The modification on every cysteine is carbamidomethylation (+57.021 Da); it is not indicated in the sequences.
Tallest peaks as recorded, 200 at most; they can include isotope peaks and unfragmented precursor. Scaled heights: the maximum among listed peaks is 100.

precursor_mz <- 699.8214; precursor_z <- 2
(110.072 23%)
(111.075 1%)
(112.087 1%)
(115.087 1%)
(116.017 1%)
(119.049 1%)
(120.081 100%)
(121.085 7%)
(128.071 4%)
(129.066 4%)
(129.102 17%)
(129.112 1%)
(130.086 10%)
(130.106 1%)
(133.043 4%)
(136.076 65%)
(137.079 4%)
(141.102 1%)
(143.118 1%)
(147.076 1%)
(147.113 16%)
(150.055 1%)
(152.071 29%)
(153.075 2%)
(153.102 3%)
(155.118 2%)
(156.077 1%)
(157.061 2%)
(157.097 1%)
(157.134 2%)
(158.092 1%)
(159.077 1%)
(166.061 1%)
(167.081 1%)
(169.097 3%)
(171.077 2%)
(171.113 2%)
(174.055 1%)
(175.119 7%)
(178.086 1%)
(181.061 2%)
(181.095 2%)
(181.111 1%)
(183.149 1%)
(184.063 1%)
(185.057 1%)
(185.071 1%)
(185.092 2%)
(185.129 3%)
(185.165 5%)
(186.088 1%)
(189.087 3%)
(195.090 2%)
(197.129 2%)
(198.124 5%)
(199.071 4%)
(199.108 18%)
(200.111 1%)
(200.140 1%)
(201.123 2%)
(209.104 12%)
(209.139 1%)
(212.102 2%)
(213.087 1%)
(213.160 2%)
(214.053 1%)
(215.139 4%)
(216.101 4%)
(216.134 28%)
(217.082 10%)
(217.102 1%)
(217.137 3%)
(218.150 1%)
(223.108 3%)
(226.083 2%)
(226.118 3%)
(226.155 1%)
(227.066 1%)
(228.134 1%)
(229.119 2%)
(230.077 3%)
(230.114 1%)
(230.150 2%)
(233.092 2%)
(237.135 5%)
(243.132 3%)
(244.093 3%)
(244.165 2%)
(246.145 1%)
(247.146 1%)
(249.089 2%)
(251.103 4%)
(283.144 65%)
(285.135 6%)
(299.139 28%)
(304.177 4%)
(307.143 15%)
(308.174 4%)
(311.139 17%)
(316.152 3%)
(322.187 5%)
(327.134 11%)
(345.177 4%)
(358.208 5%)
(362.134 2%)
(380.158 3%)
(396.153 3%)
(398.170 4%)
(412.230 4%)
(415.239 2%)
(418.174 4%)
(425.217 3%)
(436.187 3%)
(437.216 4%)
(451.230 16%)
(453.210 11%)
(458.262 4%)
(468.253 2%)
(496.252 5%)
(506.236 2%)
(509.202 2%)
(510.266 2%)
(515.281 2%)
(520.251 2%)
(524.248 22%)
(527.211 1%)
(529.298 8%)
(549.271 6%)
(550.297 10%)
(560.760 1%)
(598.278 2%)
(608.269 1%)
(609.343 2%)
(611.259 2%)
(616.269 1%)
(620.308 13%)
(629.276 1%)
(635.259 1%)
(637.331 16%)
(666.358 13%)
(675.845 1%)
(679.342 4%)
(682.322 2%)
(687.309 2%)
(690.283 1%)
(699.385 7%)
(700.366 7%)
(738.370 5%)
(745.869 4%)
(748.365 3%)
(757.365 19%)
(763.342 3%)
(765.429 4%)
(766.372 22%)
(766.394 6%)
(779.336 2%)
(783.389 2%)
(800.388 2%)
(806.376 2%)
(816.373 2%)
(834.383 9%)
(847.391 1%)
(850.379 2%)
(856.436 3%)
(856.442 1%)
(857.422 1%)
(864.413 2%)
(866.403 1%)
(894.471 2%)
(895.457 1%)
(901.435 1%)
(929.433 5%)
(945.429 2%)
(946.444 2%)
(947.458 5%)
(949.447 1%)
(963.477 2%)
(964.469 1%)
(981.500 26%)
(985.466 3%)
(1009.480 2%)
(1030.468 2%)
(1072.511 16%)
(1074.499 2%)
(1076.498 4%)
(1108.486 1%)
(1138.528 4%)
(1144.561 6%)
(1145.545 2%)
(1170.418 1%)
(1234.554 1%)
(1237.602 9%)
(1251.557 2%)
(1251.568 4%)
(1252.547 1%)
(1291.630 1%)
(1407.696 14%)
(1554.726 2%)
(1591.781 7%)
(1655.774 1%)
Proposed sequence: no reliable match

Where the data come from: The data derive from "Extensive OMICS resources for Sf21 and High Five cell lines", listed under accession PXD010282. The study covers Spodoptera frugiperda and Trichoplusia ni. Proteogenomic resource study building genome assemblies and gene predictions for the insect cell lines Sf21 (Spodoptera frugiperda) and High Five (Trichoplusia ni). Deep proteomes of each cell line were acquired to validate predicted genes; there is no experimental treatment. The sample: strain: Sf21; material: cells; extract: tryptic peptides, high pH reversed-phase prefractionated; method: MaxQuant Andromeda peak list, HCD FTMS. Peptides were generated by digestion with trypsin. Where isotope peaks gave a fragment's charge, it was converted to its singly charged m/z.